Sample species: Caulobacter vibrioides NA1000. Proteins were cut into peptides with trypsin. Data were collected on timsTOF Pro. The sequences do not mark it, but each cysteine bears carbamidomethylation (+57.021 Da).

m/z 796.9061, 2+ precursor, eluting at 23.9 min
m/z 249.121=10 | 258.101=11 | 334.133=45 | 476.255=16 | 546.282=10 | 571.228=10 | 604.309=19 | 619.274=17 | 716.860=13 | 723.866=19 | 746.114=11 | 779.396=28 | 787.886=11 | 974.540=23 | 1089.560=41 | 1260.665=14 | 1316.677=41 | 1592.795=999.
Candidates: {"FEGAVDELKTEQAR": "highly likely"}
Modified residues: none
Chemical formula: C68H109N19O25
Calculated monoisotopic mass: 1591.7842 Da
Mass error: +8.4 ppm
Share of listed intensity explained: 90%
Backbone bonds with an ion: 5 of 13
From protein: Localization factor PodJL (podJ, B8GXA0)
Protein positions: 136-149
Stretches of unproven order: F1-E2, A4-V5, E7-K9, T10-R14
Ion assignments:
m/z 249.121=10 [a2] | 258.101=11 [?] | 334.133=45 [b3] | 476.255=16 [?] | 546.282=10 [?] | 571.228=10 [?] | 604.309=19 [y5] | 619.274=17 [b6] | 716.860=13 [?] | 723.866=19 [?] | 746.114=11 [?] | 779.396=28 [?] | 787.886=11 [prec-H2O++] | 974.540=23 [y8] | 1089.560=41 [y9] | 1260.665=14 [?] | 1316.677=41 [y12] | 1592.795=999 [prec].